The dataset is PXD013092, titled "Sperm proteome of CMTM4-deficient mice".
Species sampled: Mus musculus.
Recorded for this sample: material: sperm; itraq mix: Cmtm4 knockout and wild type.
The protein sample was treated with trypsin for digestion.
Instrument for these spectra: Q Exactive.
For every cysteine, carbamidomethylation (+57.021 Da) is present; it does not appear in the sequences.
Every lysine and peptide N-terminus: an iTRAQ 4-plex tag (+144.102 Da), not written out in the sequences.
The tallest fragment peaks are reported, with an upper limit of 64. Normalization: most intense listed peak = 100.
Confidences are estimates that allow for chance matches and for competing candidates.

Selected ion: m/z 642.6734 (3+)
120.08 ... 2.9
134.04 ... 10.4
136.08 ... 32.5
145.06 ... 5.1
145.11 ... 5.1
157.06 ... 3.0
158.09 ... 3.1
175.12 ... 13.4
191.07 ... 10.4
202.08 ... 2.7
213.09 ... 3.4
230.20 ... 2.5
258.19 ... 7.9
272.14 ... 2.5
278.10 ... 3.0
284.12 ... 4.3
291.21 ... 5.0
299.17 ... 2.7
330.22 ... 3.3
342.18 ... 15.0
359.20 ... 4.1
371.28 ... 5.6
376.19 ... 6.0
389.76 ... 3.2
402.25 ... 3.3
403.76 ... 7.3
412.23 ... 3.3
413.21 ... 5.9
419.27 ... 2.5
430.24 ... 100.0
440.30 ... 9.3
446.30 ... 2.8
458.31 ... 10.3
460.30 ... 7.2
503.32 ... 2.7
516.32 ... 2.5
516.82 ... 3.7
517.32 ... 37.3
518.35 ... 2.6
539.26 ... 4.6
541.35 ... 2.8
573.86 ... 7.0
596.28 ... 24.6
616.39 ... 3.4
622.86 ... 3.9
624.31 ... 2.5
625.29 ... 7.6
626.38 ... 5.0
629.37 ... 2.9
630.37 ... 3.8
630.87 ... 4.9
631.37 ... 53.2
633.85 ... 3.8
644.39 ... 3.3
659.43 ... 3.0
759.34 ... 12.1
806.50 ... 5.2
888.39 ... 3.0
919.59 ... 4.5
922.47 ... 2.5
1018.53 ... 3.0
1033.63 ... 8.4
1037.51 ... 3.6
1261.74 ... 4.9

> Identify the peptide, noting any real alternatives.
IKEFLNIDVGGSSSGD
Estimated probability: 99%

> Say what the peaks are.
134.04: y1
191.07: y2
278.10: y3
258.19: b1
659.43: b3
330.22: b3²⁺
806.50: b4
403.76: b4²⁺
919.59: b5
460.30: b5²⁺
1033.63: b6
517.32: b6²⁺
573.86: b7²⁺
1261.74: b8
631.37: b8²⁺
622.86: b8-NH3²⁺
230.20: a1
202.08: internal-GGS
120.08: immonium F
145.11: cleaved tag

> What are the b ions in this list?
b1, b3, b4, b5, b6, b7 and b8.